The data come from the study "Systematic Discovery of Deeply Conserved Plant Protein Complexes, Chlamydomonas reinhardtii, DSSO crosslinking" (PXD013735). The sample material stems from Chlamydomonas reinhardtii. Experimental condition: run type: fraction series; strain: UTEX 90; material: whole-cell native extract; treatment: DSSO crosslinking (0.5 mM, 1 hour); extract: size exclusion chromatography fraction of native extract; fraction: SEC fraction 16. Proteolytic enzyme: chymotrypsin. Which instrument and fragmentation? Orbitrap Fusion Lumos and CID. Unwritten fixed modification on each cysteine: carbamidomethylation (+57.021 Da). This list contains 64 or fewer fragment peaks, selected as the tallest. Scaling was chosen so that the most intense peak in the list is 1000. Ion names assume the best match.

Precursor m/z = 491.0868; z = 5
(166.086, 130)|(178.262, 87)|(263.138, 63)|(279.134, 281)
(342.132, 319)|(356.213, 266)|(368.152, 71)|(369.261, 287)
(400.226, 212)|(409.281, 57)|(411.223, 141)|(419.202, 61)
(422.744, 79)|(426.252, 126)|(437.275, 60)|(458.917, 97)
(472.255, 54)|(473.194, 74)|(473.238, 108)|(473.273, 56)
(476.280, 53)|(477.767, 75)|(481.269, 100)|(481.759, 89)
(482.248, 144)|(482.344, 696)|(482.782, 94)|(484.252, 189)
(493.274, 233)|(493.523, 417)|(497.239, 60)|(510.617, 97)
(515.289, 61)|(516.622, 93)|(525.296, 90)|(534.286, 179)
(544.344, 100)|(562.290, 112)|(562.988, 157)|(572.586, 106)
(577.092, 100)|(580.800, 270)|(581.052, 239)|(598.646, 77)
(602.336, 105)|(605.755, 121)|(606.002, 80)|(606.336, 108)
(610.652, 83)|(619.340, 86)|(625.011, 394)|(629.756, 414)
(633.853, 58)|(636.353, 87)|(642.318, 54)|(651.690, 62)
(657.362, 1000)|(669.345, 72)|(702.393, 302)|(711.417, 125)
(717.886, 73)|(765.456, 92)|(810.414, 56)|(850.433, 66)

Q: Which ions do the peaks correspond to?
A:
* 166.086 = y1
* 369.261 = b3
* 426.252 = y8²⁺
* 458.917 = y13³⁺
* 482.344 = b4
* 525.296 = y15³⁺
* 534.286 = y10²⁺
* 562.988 = y16³⁺
* 606.002 = y17³⁺
* 606.336 = y17³⁺ M+1
* 619.340 = y12²⁺
* 625.011 = y18³⁺
* 657.362 = y19³⁺
* 765.456 = b7

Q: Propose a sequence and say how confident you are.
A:
1. RLVLPGELAKHAVSEGTKAVTKF (0.99)

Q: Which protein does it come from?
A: Histone H2B.3 (P54346), residues 128 to 150 (other genes whose proteins hold it: 19).

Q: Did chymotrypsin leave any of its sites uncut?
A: 2; cleavage was missed after L2 and L8.

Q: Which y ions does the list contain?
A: y1, y8, y10, y12, y13, y15, y16, y17, y18 and y19.

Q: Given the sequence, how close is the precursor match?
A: We calculate m/z 491.0875, so the error is -1.3 ppm.